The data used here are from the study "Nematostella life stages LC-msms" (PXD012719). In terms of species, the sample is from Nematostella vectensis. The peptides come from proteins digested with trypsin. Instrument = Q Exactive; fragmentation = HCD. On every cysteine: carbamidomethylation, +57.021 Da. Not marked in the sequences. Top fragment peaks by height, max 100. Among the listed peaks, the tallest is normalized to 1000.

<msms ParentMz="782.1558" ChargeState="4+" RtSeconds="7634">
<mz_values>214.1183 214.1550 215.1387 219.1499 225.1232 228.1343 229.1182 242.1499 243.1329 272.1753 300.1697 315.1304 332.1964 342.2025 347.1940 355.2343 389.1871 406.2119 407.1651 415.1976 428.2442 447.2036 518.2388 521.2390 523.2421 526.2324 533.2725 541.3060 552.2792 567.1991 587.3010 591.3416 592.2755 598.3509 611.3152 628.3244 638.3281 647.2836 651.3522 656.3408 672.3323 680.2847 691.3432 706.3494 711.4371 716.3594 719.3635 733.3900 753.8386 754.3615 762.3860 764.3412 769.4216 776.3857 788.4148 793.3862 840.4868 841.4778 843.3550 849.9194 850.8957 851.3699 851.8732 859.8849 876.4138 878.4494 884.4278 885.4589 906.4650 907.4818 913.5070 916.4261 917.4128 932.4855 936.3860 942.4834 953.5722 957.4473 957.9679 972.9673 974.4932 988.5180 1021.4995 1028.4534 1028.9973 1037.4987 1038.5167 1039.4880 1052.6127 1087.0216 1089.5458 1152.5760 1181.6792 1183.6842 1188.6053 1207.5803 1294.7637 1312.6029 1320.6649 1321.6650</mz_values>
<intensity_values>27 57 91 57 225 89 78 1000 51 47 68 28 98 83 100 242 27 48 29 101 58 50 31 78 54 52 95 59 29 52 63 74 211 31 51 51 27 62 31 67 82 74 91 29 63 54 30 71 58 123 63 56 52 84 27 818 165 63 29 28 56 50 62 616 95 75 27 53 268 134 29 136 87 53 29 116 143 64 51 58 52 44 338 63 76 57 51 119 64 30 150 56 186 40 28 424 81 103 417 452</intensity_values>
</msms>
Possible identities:
#1 LKEINLEIVEILPDGHCLYNAVADQMK (prob. 99%)
Calculated monoisotopic mass: 3124.5937 Da; Mass error: +0.1 ppm; Share of listed intensity explained: 42%; Backbone bonds with an ion: 19 of 26; Residues whose order the peaks leave open: L1-I4, P13-D14, G15-H16, Q25-K27
Fragment ions: 406.2119: y3 +QMK, 521.2390: y4 +D, 592.2755: y5 +A, 691.3432: y6 +V, 762.3860: y7 +A, 876.4138: y8 +N, 1039.4880: y9 +Y, 1152.5760: y10 +L, 1312.6029: y11 +C, 753.8386: y13^2+ +GH, 859.8849: y15^2+ +PD, 916.4261: y16^2+ +L, 972.9673: y17^2+ +I, 1037.4987: y18^2+ +E, 1087.0216: y19^2+ +V, 1321.6650: y23^2+, 598.3509: b5, 711.4371: b6 +L, 840.4868: b7 +E, 953.5722: b8 +I, 1181.6792: b10 +VE, 591.3416: b10^2+, 1294.7637: b11 +I, 907.4818: b24^3+, 389.1871: y3-NH3, 851.3699: y15-NH3^2+, 242.1499: int. AVA, 315.1304: int. ADQ, 342.2025: int. EIV, 407.1651: int. PDGH, 567.1991: int. PDGHC, 680.2847: int. PDGHCL, 851.8732: y15-NH3^2+ M+1